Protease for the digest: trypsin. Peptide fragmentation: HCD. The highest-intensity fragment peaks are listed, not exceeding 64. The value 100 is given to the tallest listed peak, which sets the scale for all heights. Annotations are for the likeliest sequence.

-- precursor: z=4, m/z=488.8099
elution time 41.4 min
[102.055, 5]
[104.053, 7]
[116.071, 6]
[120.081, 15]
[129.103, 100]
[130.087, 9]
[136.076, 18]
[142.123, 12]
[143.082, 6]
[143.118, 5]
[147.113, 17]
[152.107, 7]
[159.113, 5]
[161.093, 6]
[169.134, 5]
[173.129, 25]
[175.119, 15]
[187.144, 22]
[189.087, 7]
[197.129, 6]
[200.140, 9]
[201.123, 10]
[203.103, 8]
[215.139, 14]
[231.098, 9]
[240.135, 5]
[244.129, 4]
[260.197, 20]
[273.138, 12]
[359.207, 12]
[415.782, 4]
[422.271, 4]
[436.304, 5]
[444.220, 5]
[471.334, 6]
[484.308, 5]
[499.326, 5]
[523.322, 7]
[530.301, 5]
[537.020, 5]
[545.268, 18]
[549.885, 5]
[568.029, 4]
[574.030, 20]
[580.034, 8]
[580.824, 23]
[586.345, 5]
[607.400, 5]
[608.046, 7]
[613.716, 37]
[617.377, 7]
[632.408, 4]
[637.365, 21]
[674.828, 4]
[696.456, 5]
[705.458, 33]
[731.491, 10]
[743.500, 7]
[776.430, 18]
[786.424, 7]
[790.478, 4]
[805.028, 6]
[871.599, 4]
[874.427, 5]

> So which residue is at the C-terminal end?
Lysine, symbol K.

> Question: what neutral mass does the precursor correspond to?
1951.210 Da, i.e. (m/z − 1.00728) × 4.

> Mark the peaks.
147.113  y1 +K
260.197  y2 +I
743.500  y6
871.599  y7 +K
436.304  y7 2+
549.885  y9 2+ +KV
607.400  y10 2+ +D
705.458  y12 2+ +PV
805.028  y14 2+ +AK
537.020  y14 3+
580.034  y15 3+ +E
613.716  y16 3+ +T
215.139  b2 +LT
129.103  y1-H2O
130.087  y1-NH3
499.326  y4-H2O
696.456  y12-H2O 2+
197.129  b2-H2O
187.144  a2
484.308  precursor-H2O 4+
102.055  imm. E

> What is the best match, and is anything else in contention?
LTEAKPVDKVKLIKEIK 99%

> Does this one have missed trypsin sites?
3, on the C-terminal side of K9, K11 and K14.